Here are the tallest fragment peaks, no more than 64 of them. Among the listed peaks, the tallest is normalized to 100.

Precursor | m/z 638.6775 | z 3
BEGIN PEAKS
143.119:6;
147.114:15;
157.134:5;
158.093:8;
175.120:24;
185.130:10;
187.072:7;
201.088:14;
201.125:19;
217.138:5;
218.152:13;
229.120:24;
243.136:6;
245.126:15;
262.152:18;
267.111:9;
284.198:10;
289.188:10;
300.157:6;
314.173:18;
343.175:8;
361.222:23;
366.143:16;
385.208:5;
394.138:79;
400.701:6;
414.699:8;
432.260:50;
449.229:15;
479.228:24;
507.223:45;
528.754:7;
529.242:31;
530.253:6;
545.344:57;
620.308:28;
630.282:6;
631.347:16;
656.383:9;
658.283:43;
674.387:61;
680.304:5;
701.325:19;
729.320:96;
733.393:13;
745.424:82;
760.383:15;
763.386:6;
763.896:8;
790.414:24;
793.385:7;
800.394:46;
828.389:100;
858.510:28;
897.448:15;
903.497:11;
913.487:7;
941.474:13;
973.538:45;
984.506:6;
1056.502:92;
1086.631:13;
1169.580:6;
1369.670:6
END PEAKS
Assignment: GERADEAVIDLAELAVSR
Probability: 0.90
Modifications: none
Chemical formula: C80H136N24O30
Intensity explained: 71%
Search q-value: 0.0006
Protein match: ATP synthase subunit b-delta (atpFH, A0R203)
Protein positions: 354-371
Organism: Mycolicibacterium smegmatis
Neutral mass: 1913.011 Da
Order not fixed by the main ion series: G1-E2, A4-D5
What each peak is:
int LA-28 157.134
y1-17 158.093
y1 175.120
int LA 185.130
b2 187.072
int EA 201.088
int ID-28 201.125
int ID 229.120
int EL 243.136
y2-17 245.126
y2 262.152
int AVI 284.198
int EAV 300.157
int LAE 314.173
b3 343.175
y3 361.222
int AELA 385.208
b8^2+ 414.699
y4 432.260
b10^2+ 528.754
b5 529.242
y5 545.344
y6-18 656.383
b6 658.283
y6 674.387
a7 701.325
b7 729.320
y7 745.424
a8 800.394
b8 828.389
y8 858.510
b9 941.474
y9 973.538
b10 1056.502
y10 1086.631
b11 1169.580
b13 1369.670

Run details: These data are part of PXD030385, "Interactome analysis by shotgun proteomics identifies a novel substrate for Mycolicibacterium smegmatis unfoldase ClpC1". The sample is from Mycolicibacterium smegmatis MC2 155. Anti-FLAG co-IP, SDS-PAGE, in-gel DTT/iodoacetamide and trypsin digestion, C18 desalting; Ultimate 3000 nano-LC, 150-min gradient, Q Exactive Orbitrap, data-dependent top10 HCD. Experimental condition: strain: MC2155; treatment: anti-FLAG co-immunoprecipitation. Digested with trypsin. Mass spectrometer: Q Exactive.